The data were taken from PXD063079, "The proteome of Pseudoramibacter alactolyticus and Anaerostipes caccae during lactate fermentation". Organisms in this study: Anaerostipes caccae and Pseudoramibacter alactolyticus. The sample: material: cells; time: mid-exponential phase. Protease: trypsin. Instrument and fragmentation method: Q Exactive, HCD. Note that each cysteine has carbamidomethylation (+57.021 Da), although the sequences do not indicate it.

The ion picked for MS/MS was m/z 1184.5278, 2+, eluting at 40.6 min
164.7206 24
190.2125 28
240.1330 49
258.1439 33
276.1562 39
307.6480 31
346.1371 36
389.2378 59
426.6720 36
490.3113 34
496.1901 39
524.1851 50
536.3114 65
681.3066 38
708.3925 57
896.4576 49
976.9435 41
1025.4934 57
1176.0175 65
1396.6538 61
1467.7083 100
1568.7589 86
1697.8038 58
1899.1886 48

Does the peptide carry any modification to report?
No modifications to list.

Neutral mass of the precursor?
Applying (m/z − 1.00728) × 2 yields 2367.041 Da.

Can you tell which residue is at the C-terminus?
Residue: lysine (K).

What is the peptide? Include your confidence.
1. FSECFETADQKEGMTAFLEK (confident, 99%)

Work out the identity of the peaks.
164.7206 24 ?
190.2125 28 ?
240.1330 49 ?
258.1439 33 y2-H2O
276.1562 39 y2
307.6480 31 ?
346.1371 36 b3-H2O
389.2378 59 y3
426.6720 36 ?
490.3113 34 ?
496.1901 39 ?
524.1851 50 b4
536.3114 65 y4
681.3066 38 ?
708.3925 57 y6
896.4576 49 y8
976.9435 41 ?
1025.4934 57 y9
1176.0175 65 p-NH3^2
1396.6538 61 y12
1467.7083 100 y13
1568.7589 86 y14
1697.8038 58 y15
1899.1886 48 ?

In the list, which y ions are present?
y2, y3, y4, y6, y8, y9, y12, y13, y14 and y15.

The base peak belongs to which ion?
m/z: 1467.7083 | Ion: y13 | Description: the last 13 residues (ADQKEGMTAFLEK), charge 1+

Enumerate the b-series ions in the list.
b4.